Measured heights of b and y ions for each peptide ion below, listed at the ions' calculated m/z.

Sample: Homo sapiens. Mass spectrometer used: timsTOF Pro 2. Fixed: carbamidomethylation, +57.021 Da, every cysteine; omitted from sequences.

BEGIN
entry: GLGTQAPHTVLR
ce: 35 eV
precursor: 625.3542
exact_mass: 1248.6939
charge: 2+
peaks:
329.182 100 [b4+]
528.278 78 [b6+]
625.330 39 [b7+]
722.431 100 [y6+]
793.468 49 [y7+]
921.526 41 [y8+]
1022.574 52 [y9+]
1075.589 36 [b11+]
1079.596 85 [y10+]
END

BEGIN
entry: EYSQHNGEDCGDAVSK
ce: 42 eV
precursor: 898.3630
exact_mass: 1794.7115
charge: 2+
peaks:
333.213 100 [y3+]
645.263 64 [b5+]
736.329 58 [y7+]
759.306 97 [b6+]
851.356 25 [y8+]
945.370 58 [b8+]
1463.513 38 [b13+]
END

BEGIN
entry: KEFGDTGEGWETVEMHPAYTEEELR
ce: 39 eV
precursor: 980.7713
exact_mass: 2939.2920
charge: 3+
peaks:
405.213 54 [b3+]
577.262 44 [b5+]
622.799 37 [y10++]
848.862 6 [b15++]
864.373 100 [b8+]
917.391 89 [b16++]
921.395 27 [b9+]
939.442 38 [y7+]
1001.436 92 [b18++]
1010.459 47 [y16++]
1010.479 24 [y8+]
1107.532 13 [y9+]
1244.591 50 [y10+]
1342.084 66 [y23++]
1406.606 48 [y24++]
END

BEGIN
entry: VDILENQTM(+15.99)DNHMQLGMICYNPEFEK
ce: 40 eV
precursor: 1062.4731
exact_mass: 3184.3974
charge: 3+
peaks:
328.187 94 [b3+]
423.224 84 [y3+]
441.271 81 [b4+]
552.266 29 [y4+]
570.313 8 [b5+]
649.319 73 [y5+]
684.356 41 [b6+]
763.362 51 [y6+]
812.415 58 [b7+]
880.396 73 [y14++]
926.425 58 [y7+]
993.940 51 [b17++]
1005.947 73 [y16++]
1060.498 6 [b9+]
1063.461 100 [y17++]
1086.456 67 [y8+]
1187.502 71 [y19++]
1199.540 54 [y9+]
1251.531 75 [y20++]
1308.553 95 [y21++]
1373.074 40 [y22++]
END

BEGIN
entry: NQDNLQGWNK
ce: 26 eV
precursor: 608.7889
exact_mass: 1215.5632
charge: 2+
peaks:
243.109 100 [b2+]
261.156 43 [y2+]
447.235 57 [y3+]
504.257 47 [y4+]
585.263 38 [b5+]
632.315 43 [y5+]
713.321 21 [b6+]
745.399 24 [y6+]
770.343 40 [b7+]
859.442 46 [y7+]
974.469 45 [y8+]
END

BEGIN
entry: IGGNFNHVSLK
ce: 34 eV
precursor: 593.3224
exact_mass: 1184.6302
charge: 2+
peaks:
347.229 100 [y3+]
446.297 81 [y4+]
489.246 80 [b5+]
583.356 94 [y5+]
603.289 69 [b6+]
697.399 62 [y6+]
740.347 64 [b7+]
839.416 53 [b8+]
844.468 79 [y7+]
926.448 58 [b9+]
958.510 42 [y8+]
1015.532 73 [y9+]
1072.553 57 [y10+]
END

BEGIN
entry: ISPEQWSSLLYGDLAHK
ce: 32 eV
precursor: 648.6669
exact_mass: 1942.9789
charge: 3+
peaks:
284.172 55 [y2+]
355.209 62 [y3+]
402.206 38 [y7++]
468.293 57 [y4+]
555.277 37 [b5+]
583.320 22 [y5+]
640.341 77 [y6+]
695.362 53 [y12++]
759.391 100 [y13++]
803.405 42 [y7+]
828.389 36 [b7+]
872.439 82 [y15++]
915.421 81 [b8+]
915.955 66 [y16++]
916.489 49 [y8+]
1028.505 20 [b9+]
1029.573 44 [y9+]
END

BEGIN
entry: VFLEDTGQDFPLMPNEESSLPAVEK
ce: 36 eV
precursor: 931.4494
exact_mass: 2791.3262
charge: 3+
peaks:
360.228 23 [b3+]
372.219 28 [y7++]
543.314 53 [y5+]
650.325 100 [y12++]
705.345 52 [b6+]
715.845 93 [y13++]
743.430 43 [y7+]
762.367 29 [b7+]
820.914 87 [y15++]
830.462 39 [y8+]
890.425 93 [b8+]
894.448 45 [y16++]
959.504 58 [y9+]
1005.452 41 [b9+]
1088.547 23 [y10+]
1152.521 31 [b10+]
1202.590 71 [y11+]
1493.698 46 [b13+]
END

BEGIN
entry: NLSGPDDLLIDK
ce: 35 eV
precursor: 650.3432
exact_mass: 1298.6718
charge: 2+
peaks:
469.241 59 [b5+]
488.308 68 [y4+]
601.392 100 [y5+]
928.499 18 [y8+]
985.520 88 [y9+]
1072.552 46 [y10+]
1185.636 64 [y11+]
END

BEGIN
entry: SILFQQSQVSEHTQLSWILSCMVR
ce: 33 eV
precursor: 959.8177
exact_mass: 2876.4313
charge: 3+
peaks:
461.276 48 [b4+]
532.773 87 [y8++]
765.375 99 [y6+]
804.425 49 [b7+]
863.942 88 [b15++]
907.458 67 [b16++]
923.951 21 [y15++]
932.484 31 [b8+]
1031.552 63 [b9+]
1057.039 64 [b18++]
1064.538 52 [y8+]
1145.059 100 [y19++]
1151.570 86 [y9+]
1157.097 67 [b20++]
1282.623 62 [y21++]
1352.167 47 [b23++]
1485.733 46 [b13+]
END

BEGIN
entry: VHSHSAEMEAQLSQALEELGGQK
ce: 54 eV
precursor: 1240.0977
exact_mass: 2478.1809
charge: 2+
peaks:
389.214 89 [y4+]
502.298 78 [y5+]
631.341 56 [y6+]
760.384 100 [y7+]
873.468 53 [y8+]
944.505 7 [y9+]
1008.420 26 [b9+]
1079.458 38 [b10+]
1207.516 29 [b11+]
1320.600 25 [b12+]
1471.775 74 [y14+]
END